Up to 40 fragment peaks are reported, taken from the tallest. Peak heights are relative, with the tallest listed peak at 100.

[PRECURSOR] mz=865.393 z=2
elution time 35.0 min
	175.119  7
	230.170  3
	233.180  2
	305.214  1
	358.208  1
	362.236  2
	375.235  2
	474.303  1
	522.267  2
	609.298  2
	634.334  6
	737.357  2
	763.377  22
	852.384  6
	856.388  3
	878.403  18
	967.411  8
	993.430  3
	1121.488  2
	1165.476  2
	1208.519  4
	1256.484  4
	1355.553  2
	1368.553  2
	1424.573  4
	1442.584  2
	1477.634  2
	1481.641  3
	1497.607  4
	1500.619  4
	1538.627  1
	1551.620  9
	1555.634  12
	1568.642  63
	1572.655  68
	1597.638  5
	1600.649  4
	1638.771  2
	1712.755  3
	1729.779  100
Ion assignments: 175.119 y1 +R; 375.235 y3 +SL; 474.303 y4 +V; 634.334 y5 +C(cam); 763.377 y6 +E; 878.403 y7 +D; 993.430 y8 +D; 1121.488 y9 +Q; 1208.519 y10 +S; 1368.553 y11 +C(cam); 362.236 b1 +(tmtpro)-G; 522.267 b2 +C(cam); 609.298 b3 +S; 737.357 b4 +Q; 852.384 b5 +D; 967.411 b6 +D; 1256.484 b8 +EC(cam); 1355.553 b9 +V; 1442.584 b10 +S; 358.208 y3-NH3; 1424.573 b10-H2O; 856.388 precursor-H2O++; 1729.779 precursor; 305.214 whole tag
Peptide candidates:
1. (tmtpro)-GC(cam)SQDDEC(cam)VSLR - 99%
PTMs: a TMTpro tag on the N-terminus, carbamidomethylation on C2 and carbamidomethylation on C8
Calculated monoisotopic mass: 1728.7732 Da
Explained intensity: 53%
Cleavages seen: 11 of 11
Protein match: Disks large-associated protein 1 (Dlgap1, P97836)
Residues: 507-518
Organism: Rattus norvegicus
Precursor neutral mass: 1728.771 Da
Residues whose order the peaks leave open: none

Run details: Taxon: Rattus norvegicus. Recorded for this sample: material: hippocampus; time: aged (70 weeks old at start); tmt mix: ethanol gavage and water gavage rats; fraction: 5. Proteolysis: trypsin. Tandem mass spectra were obtained on Q Exactive HF.